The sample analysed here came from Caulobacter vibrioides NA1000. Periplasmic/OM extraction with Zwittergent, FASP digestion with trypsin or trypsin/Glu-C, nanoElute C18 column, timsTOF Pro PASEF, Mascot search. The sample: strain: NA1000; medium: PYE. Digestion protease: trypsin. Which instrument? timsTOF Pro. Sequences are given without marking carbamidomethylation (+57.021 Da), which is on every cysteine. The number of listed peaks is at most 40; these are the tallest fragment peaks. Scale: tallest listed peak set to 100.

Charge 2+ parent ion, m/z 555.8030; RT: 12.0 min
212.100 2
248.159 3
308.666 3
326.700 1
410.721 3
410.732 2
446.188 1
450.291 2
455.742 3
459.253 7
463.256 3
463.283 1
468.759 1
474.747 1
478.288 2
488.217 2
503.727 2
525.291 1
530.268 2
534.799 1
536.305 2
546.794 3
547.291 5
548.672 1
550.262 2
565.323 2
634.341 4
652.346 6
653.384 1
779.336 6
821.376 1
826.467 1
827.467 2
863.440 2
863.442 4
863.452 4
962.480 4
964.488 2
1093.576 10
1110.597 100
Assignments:
- p, 1110.597
- y4, 459.253
- b6, 652.346
- p-NH3++, 547.291
- b8, 863.452
- b6-H2O, 634.341
- y2, 248.159
- p-H2O++, 546.794
- b4, 478.288
- a4, 450.291
- b9, 964.488
- b5, 565.323
Proposed sequence: RAHLSSPNTK (99%)
Cleavages seen: 5 of 9
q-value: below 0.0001
Protein match: Aminopeptidase (CCNA_02933, A0A0H3CBT6)
Residues: 197-206
Organism: Caulobacter vibrioides
Measured neutral mass: 1109.591 Da